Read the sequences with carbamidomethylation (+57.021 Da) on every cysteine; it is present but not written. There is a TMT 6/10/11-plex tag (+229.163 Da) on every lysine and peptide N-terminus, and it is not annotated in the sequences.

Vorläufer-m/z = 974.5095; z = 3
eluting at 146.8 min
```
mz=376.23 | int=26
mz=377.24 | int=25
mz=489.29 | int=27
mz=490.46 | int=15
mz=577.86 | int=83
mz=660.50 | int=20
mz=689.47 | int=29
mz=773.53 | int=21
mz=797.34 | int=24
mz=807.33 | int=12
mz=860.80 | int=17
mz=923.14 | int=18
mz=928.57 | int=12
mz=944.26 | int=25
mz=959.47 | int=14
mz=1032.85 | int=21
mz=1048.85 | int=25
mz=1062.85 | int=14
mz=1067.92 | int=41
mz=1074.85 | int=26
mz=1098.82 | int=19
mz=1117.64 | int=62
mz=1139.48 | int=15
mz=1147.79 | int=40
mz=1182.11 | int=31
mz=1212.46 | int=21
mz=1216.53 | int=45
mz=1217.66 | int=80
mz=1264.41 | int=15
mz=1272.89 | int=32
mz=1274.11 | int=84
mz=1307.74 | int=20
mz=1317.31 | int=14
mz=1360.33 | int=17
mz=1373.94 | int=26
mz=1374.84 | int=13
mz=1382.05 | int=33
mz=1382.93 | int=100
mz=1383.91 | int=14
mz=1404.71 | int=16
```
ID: FLGLLYELEENTDKAVECYR isolated at M+1 [0.65]; FLGLLYELEEN(deam)TDKAVECYR [0.25]
Neutral mass: 2920.507 Da (M+1 peak)
Assigned peaks for the leading candidate:
```
mz=376.23 | int=26 | ann=n/a
mz=377.24 | int=25 | ann=n/a
mz=489.29 | int=27 | ann=n/a
mz=490.46 | int=15 | ann=n/a
mz=577.86 | int=83 | ann=y7(2+)
mz=660.50 | int=20 | ann=b4
mz=689.47 | int=29 | ann=n/a
mz=773.53 | int=21 | ann=b5
mz=797.34 | int=24 | ann=y6
mz=807.33 | int=12 | ann=y11(2+)
mz=860.80 | int=17 | ann=n/a
mz=923.14 | int=18 | ann=n/a
mz=928.57 | int=12 | ann=y13(2+)
mz=944.26 | int=25 | ann=n/a
mz=959.47 | int=14 | ann=n/a
mz=1032.85 | int=21 | ann=n/a
mz=1048.85 | int=25 | ann=n/a
mz=1062.85 | int=14 | ann=b14(2+)
mz=1067.92 | int=41 | ann=n/a
mz=1074.85 | int=26 | ann=y15(2+)
mz=1098.82 | int=19 | ann=n/a
mz=1117.64 | int=62 | ann=n/a
mz=1139.48 | int=15 | ann=n/a
mz=1147.79 | int=40 | ann=b16(2+)
mz=1182.11 | int=31 | ann=n/a
mz=1212.46 | int=21 | ann=b17(2+)
mz=1216.53 | int=45 | ann=y18(2+)
mz=1217.66 | int=80 | ann=n/a
mz=1264.41 | int=15 | ann=n/a
mz=1272.89 | int=32 | ann=y19(2+)
mz=1274.11 | int=84 | ann=n/a
mz=1307.74 | int=20 | ann=b9
mz=1317.31 | int=14 | ann=n/a
mz=1360.33 | int=17 | ann=n/a
mz=1373.94 | int=26 | ann=b19(2+)
mz=1374.84 | int=13 | ann=n/a
mz=1382.05 | int=33 | ann=n/a
mz=1382.93 | int=100 | ann=n/a
mz=1383.91 | int=14 | ann=n/a
mz=1404.71 | int=16 | ann=n/a
```

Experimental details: The sample originates from Homo sapiens. Protease: trypsin. Acquired on Orbitrap Fusion with CID. Fragments were measured at unit resolution, so match them within 0.5 m/z.